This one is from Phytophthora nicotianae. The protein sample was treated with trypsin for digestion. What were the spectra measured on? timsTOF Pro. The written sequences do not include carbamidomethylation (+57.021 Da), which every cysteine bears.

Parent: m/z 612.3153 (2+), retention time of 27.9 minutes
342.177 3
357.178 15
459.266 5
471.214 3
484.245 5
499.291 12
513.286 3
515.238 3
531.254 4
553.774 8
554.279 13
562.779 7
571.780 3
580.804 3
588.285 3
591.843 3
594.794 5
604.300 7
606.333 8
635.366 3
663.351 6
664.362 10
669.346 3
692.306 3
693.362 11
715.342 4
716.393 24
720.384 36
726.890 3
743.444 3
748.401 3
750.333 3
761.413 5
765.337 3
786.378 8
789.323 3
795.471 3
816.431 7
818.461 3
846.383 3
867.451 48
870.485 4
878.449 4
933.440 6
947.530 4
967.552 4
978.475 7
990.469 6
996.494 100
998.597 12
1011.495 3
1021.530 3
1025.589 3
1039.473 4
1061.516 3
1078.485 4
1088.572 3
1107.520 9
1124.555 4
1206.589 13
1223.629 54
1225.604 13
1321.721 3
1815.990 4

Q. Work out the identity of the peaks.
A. y4 = 459.266, y5 = 606.333, y6 = 663.351, y7 = 720.384, y8 = 867.451, y9 = 996.494, y10 = 1124.555, y10++ = 562.779, b3 = 357.178, b8 = 878.449, y9-H2O = 978.475, y10-NH3 = 1107.520, y10-H2O++ = 553.774, precursor = 1223.629

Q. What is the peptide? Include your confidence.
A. VQEFGGFLGNR, almost certain